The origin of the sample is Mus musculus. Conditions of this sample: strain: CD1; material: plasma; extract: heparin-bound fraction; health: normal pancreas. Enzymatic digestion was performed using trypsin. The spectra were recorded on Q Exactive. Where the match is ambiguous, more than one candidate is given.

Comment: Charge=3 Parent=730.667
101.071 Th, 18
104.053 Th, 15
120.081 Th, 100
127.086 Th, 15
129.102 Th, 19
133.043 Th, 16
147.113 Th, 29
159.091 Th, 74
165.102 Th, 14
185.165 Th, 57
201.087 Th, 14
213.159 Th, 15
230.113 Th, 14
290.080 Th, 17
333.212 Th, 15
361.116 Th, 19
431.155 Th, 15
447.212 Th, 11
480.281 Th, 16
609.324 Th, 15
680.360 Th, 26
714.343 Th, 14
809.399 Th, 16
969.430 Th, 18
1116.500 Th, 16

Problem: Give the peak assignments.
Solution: 147.11 = y1 +K, 333.21 = y3 +SV, 480.28 = y4 +F, 609.32 = y5 +E, 680.36 = y6 +A, 809.40 = y7 +E, 969.43 = y8 +C[Carbamidomethyl], 1116.50 = y9 +F, 213.16 = b2 +LV, 714.34 = b6, 129.10 = y1-H2O, 185.17 = a2, 201.09 = int(EA), 230.11 = int(TQ), 290.08 = int(C[Carbamidomethyl]E), 361.12 = int(C[Carbamidomethyl]EA), 431.16 = int(WED), 101.07 = immonium Q, 104.05 = immonium M, 120.08 = immonium F, 133.04 = immonium C(cam), 159.09 = immonium W

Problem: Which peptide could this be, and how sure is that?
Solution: LVWEDAMTQFC[Carbamidomethyl]EAEFSVK, probability 99%

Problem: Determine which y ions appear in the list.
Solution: y1, y3, y4, y5, y6, y7, y8 and y9.

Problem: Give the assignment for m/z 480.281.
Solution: At m/z 480.281: y4, corresponding to the last 4 residues (FSVK), charge 1+.

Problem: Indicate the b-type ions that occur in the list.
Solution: b2 and b6.